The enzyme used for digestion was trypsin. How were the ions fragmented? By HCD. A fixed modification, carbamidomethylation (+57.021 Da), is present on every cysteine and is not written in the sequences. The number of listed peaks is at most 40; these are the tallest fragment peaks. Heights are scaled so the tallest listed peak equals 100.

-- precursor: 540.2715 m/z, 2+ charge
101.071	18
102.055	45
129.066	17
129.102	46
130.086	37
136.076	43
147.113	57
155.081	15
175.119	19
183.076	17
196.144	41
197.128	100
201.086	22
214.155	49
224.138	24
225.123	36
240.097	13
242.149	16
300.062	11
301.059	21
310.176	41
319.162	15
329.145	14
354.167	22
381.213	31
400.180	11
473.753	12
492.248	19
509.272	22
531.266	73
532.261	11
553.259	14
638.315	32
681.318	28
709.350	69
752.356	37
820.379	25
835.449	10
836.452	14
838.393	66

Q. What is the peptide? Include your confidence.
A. QLEAEQAYK
How sure: high, 99%

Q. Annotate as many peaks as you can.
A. 101.071 = a1; 102.055 = Imm-E; 129.102 = y1-18; 130.086 = y1-17; 136.076 = Imm-Y; 147.113 = y1; 183.076 = int. EA-18; 201.086 = int. EA; 214.155 = a2; 224.138 = b2-18; 225.123 = b2-17; 242.149 = b2; 310.176 = y2; 329.145 = int. AEQ; 354.167 = b3-17; 381.213 = y3; 400.180 = int. AEQA; 492.248 = y4-17; 509.272 = y4; 531.266 = parent-18^2; 553.259 = b5-18; 638.315 = y5; 681.318 = b6-18; 709.350 = y6; 752.356 = b7-18; 820.379 = y7-18; 838.393 = y7

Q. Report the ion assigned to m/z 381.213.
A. Assignment for m/z 381.213: y3, i.e. the last 3 residues (AYK), charge 1+.

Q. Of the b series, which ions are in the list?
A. b2.

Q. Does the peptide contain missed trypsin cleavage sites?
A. There are none.

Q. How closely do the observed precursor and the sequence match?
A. The theoretical m/z is 540.2720, which gives an error of -1.0 ppm.